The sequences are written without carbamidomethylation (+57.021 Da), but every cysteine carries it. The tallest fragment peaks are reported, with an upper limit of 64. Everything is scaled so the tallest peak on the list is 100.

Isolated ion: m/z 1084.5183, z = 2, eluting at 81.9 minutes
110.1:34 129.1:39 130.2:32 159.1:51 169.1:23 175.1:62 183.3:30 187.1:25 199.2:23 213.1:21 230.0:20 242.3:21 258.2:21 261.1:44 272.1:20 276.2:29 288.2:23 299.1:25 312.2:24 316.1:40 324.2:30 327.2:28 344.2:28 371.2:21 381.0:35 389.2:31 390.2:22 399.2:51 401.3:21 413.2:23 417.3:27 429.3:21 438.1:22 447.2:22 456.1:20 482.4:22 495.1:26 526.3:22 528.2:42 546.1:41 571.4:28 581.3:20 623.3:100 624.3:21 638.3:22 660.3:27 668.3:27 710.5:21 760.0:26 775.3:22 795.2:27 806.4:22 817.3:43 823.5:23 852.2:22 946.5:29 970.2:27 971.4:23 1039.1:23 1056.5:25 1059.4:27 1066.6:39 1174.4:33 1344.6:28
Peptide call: ETWEMFGIDIEGHPHLTR
Confidence: 0.99
Also possible: none in contention
Modified residues: none
Elemental formula: C97H142N26O29S
Calculated monoisotopic mass: 2167.0157 Da
Error: +2.9 ppm
Explained intensity: 40%
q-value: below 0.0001
Precursor neutral mass: 2167.022 Da
Residues the ladder does not order: E1-W3, M5-F6, G7-I8, G12-H13, H15-L16
Ions assigned:
- 623.3: y5
- 175.1: y1
- 159.1: W immonium
- 399.2: b3-H2O
- 817.3: y7
- 528.2: b4-H2O
- 546.1: b4
- 110.1: H immonium
- 1174.4: y10
- 389.2: y3 or a3
- 946.5: y8
- 276.2: y2
- 1344.6: y12
- 1059.4: y9
- 417.3: b3
- 806.4: b6-H2O
- 526.3: y4
- 213.1: b2-H2O
- 258.2: y2-H2O
- 371.2: y3-H2O
- 624.3: y5 13C

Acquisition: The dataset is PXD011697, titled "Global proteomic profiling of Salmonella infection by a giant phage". This one is from Salmonella phage SPN3US. Experimental condition: material: cells; medium: M9CA medium with glucose. Peptides were generated by digestion with trypsin. Instrument for these spectra: Orbitrap Fusion Lumos. Expect fragment mass errors of up to 0.5 m/z.